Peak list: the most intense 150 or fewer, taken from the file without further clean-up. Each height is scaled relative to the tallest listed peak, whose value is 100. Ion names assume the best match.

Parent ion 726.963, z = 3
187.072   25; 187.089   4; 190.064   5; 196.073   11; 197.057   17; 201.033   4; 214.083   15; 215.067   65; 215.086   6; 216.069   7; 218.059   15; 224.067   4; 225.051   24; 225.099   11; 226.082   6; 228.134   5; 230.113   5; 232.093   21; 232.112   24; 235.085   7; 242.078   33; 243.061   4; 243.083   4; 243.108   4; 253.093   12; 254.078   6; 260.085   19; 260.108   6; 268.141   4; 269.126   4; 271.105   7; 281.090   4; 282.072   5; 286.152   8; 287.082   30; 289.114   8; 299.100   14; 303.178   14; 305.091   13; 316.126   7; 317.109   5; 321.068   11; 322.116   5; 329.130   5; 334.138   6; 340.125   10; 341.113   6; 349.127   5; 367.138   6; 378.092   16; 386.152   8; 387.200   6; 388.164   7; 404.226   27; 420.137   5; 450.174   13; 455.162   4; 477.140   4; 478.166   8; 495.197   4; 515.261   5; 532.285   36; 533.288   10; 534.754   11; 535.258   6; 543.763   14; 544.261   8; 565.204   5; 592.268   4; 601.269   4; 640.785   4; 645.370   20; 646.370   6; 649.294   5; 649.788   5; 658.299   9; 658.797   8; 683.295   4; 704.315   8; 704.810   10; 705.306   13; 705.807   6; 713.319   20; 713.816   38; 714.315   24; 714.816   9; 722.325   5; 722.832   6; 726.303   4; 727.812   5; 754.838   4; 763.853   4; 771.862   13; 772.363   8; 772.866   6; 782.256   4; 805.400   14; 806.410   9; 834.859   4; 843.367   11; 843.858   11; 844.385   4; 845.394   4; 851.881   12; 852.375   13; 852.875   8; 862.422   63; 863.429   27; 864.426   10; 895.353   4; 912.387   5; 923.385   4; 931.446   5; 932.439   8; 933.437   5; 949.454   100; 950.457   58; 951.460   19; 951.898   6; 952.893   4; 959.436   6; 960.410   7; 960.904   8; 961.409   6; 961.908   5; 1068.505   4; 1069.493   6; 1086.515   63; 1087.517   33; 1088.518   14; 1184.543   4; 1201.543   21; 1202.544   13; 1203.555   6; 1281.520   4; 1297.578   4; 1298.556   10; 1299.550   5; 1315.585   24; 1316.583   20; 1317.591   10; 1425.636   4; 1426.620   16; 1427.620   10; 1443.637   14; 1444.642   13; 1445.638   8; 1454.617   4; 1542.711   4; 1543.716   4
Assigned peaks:
y2 +QR	303.178
y3 +T	404.226
y4 +Q	532.285
y5 +I	645.370
y6 +C(cam)	805.400
y7 +G	862.422
y8 +S	949.454
y9 +H	1086.515
y9^2	543.763
y10 +D	1201.543
y10^2	601.269
y11 +N	1315.585
y11^2	658.299
y12 +Q	1443.637
y12^2	722.325
y13 +V	1542.711
y13^2	771.862
y14^2 +C(cam)	851.881
y16^2 +GC(cam)	960.410
b2 +(cam)-DS	260.085
b3 +G	317.109
b4 +C(cam)	477.140
y2-NH3	286.152
y3-NH3	387.200
y4-NH3	515.261
y7-NH3	845.394
y8-H2O	931.446
y9-H2O	1068.505
y9-NH3	1069.493
y9-H2O^2	534.754
y10-H2O^2	592.268
y11-H2O	1297.578
y11-NH3	1298.556
y11-H2O^2	649.294
y11-NH3^2	649.788
y12-H2O	1425.636
y12-NH3	1426.620
y12-H2O^2	713.319
y12-NH3^2	713.816
y14-NH3^2	843.367
y15-NH3^2	923.385
b2-H2O	242.078
b3-H2O	299.100
a2	232.093
a3	289.114
GC(cam)-CO internal	190.064
GC(cam) internal	218.059
HS internal	225.099
VQ internal	228.134
QT internal	230.113
C(cam)V-CO internal	232.112
QN internal	243.108
DH internal	253.093
C(cam)V internal	260.108
SGC(cam)-H2O internal	287.082
SGC(cam) internal	305.091
C(cam)C(cam) internal	321.068
DHS-H2O internal	322.116
DHS internal	340.125
NDH internal	367.138
GC(cam)C(cam) internal	378.092
C(cam)VQ internal	388.164
C(cam)C(cam)V internal	420.137
QNDH internal	495.197
b2-H2O M+1	243.083
y4 M+1	533.288
y9-H2O^2 M+1	535.258
y9^2 M+1	544.261
y5 M+1	646.370
y11^2 M+1	658.797
y12-NH3^2 M+1	714.315
y12-NH3^2 M+2	714.816
y12^2 M+1	722.832
y13^2 M+1	772.363
y13^2 M+2	772.866
y6 M+1	806.410
y7 M+1	863.429
y7 M+2	864.426
y8 M+1	950.457
y8 M+2	951.460
y16^2 M+1	960.904
y16^2 M+2	961.409
y16^2 M+3	961.908
y9 M+1	1087.517
y9 M+2	1088.518
y10 M+1	1202.544
y10 M+2	1203.555
y11-NH3 M+1	1299.550
y11 M+1	1316.583
y11 M+2	1317.591
y12-NH3 M+1	1427.620
y12 M+1	1444.642
y12 M+2	1445.638
y13 M+1	1543.716
Putative peptide: (cam)-DSGC(cam)C(cam)VQNDHSGC(cam)IQTQR (low); else D(cam)SGC(cam)C(cam)VQNDHSGC(cam)IQTQR (very low)
The peaks do not settle the modification site.
Neutral mass: 2177.867 Da

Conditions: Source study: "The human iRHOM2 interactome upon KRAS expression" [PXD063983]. Sampled organism(s): Homo sapiens. Recorded for this sample: material: cells (anti-HA immunoprecipitate); genotype: HA-iRhom2 wild type; treatment: KRAS G12V expression; medium: DMEM high glucose with 10% FBS; extract: anti-HA pull-down, on-bead tryptic digest. The peptides result from digestion with trypsin. Data were collected with HCD fragmentation on Q Exactive.